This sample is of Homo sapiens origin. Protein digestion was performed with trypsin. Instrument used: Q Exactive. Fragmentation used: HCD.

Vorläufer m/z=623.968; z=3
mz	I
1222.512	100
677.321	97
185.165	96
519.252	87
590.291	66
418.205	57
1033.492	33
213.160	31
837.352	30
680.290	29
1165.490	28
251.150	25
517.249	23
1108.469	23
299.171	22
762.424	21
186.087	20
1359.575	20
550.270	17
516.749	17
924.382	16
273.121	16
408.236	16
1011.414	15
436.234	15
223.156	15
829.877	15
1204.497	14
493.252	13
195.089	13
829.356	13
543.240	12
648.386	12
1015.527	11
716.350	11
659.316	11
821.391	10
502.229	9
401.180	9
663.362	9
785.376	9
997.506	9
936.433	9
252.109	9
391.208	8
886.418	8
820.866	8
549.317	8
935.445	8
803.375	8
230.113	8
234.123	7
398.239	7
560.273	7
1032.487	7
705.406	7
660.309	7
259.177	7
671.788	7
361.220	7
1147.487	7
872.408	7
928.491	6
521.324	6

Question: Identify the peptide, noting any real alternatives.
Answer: VLGQLHGGPSSC[Carbamidomethyl]SATGADR [99%]

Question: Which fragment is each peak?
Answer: 418.205 is y4 | 519.252 is y5 | 590.291 is y6 | 677.321 is y7 | 837.352 is y8 | 924.382 is y9 | 1011.414 is y10 | 1108.469 is y11 | 1165.490 is y12 | 1222.512 is y13 | 1359.575 is y14 | 680.290 is y14++ | 213.160 is b2 | 398.239 is b4 | 648.386 is b6 | 705.406 is b7 | 762.424 is b8 | 273.121 is y2-NH3 | 401.180 is y4-NH3 | 502.229 is y5-NH3 | 659.316 is y7-H2O | 1147.487 is y12-H2O | 1204.497 is y13-H2O | 820.866 is y17-NH3++ | 928.491 is b10-H2O | 1015.527 is b11-H2O | 185.165 is a2 | 935.445 is precursor++ | 186.087 is int GQ | 195.089 is int HG | 223.156 is int LH-CO | 230.113 is int ATG | 251.150 is int LH | 252.109 is int HGG | 299.171 is int LGQ

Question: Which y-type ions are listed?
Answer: y4, y5, y6, y7, y8, y9, y10, y11, y12, y13 and y14.

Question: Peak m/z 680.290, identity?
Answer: m/z 680.290 corresponds to y14++, i.e. the last 14 residues (HGGPSSCSATGADR), charge 2+.

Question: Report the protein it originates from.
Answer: Lysyl endopeptidase (Q7M135, Lysobacter enzymogenes), residues 205 to 223.